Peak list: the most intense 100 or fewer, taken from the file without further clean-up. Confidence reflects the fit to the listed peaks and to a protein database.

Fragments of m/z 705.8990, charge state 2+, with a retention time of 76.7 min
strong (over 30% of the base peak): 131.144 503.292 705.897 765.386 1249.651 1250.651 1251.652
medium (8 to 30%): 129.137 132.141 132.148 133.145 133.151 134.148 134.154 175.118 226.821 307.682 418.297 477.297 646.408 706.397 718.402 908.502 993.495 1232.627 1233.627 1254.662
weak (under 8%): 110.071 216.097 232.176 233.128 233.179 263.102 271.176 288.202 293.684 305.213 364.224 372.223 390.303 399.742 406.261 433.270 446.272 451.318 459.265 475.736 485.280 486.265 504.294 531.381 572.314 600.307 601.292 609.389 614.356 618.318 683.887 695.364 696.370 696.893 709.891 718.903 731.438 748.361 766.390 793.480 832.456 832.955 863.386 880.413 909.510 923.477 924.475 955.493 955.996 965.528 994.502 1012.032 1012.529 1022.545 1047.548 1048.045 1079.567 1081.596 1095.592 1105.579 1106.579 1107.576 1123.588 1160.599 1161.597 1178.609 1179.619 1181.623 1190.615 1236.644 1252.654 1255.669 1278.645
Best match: [+304.2071]-LIDFN[+0.9840]GGTLR (prob. 99%)
Mods: a TMTpro tag on the N-terminus and deamidation on N5
Formula: C57[13C]7H104N14[15N]2O19
Theoretical neutral mass: 1409.7839 Da
Precursor error: -0.3 ppm
Backbone bonds with an ion: 9 of 9
Measured neutral mass: 1409.783 Da
Fragment annotation: reporter = 129.137 | reporter = 131.144 | reporter = 132.141 | reporter = 132.148 | reporter = 133.145 | reporter = 133.151 | reporter = 134.148 | reporter = 134.154 | y(1) = 175.118 | int(GGT) = 216.097 | int(DF) = 263.102 | y(2)-NH3 = 271.176 | y(2) = 288.202 | intact tag = 305.213 | y(3)-NH3 = 372.223 | a(1) = 390.303 | b(1) = 418.297 | y(4) = 446.272 | y(5)-H2O = 485.280 | y(5)-NH3 = 486.265 | y(5) = 503.292 | y(5) isotope = 504.294 | b(2) = 531.381 | y(6)-H2O = 600.307 | y(6)-NH3 = 601.292 | y(6) = 618.318 | b(3) = 646.408 | parent-H2O(2+) = 696.893 | parent(2+) = 705.897 | parent(2+) isotope = 706.397 | y(7)-NH3 = 748.361 | y(7) = 765.386 | y(7) isotope = 766.390 | b(4) = 793.480 | y(8)-NH3 = 863.386 | y(8) = 880.413 | b(5) = 908.502 | b(5) isotope = 909.510 | b(6) = 965.528 | y(9) = 993.495 | y(9) isotope = 994.502 | b(7) = 1022.545 | a(8) = 1095.592 | b(8)-H2O = 1105.579 | b(8)-H2O isotope = 1106.579 | b(8)-H2O 2nd isotope = 1107.576 | b(8) = 1123.588

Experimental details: Cleaved with trypsin. The mass spectrometer was Orbitrap Fusion Lumos.